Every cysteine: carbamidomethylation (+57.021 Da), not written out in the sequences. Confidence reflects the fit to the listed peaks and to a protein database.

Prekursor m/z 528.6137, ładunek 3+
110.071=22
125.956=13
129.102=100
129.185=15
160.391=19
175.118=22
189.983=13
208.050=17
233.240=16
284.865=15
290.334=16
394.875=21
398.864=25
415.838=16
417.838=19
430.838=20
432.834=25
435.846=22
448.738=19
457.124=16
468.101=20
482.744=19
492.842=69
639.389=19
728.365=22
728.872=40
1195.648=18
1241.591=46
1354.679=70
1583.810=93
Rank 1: KTLSEETRQHQAR (highly likely, 90%)
Monoisotopic mass: 1582.8176 Da
Mass error: +1.1 ppm
Matched intensity: 34%
Bonds covered: 5 of 12
Observed mass: 1582.819 Da
Matched peaks:
1583.810,p
1354.679,y11
1241.591,y10
175.118,y1
728.365,y12++
110.071,imm. H
448.738,y7++

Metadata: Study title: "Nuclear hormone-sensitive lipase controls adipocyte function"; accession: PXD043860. Material from Homo sapiens was analysed. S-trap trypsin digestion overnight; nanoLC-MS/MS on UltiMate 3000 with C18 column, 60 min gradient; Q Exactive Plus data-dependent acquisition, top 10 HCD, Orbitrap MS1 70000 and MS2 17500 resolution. Enzymatic digestion was performed using trypsin. These are deconvoluted peaks, so an ion of higher charge, the precursor included, can appear at its 1+ m/z.